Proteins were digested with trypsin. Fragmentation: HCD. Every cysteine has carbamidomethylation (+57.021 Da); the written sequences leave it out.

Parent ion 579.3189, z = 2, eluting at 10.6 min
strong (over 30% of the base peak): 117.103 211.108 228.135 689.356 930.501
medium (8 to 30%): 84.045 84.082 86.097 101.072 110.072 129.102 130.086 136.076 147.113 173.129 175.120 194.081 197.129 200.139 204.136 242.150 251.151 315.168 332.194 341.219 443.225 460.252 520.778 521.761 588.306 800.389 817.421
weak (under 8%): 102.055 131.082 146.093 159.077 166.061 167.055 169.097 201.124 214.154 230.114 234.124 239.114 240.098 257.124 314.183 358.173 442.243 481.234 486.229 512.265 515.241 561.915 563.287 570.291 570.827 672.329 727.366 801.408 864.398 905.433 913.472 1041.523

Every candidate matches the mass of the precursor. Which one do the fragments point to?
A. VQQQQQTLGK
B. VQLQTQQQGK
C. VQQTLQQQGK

VQLQTQQQGK, labeled B. Matched b and y fragment ions: 4 for A, 10 for B and 7 for C.

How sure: 0.99
Explained peaks: Q-NH3 immonium = 84.05, K-NH3 immonium = 84.08, L/I immonium = 86.10, Q immonium = 101.07, y1-H2O = 129.10, y1-NH3 = 130.09, y1 = 147.11, a2 = 200.14, y2 = 204.14, b2-NH3 = 211.11, internal QL-CO = 214.15, b2 = 228.14, internal QT = 230.11, internal QL = 242.15, internal QQ = 257.12, y3-H2O = 314.18, y3-NH3 = 315.17, y3 = 332.19, b3 = 341.22, internal QTQ = 358.17, y4-H2O = 442.24, y4-NH3 = 443.23, y4 = 460.25, internal QTQQ = 486.23, y9-H2O²⁺ = 520.78, y5 = 588.31, y6-NH3 = 672.33, y6 = 689.36, y7-NH3 = 800.39, y7 = 817.42, y8-NH3 = 913.47, y8 = 930.50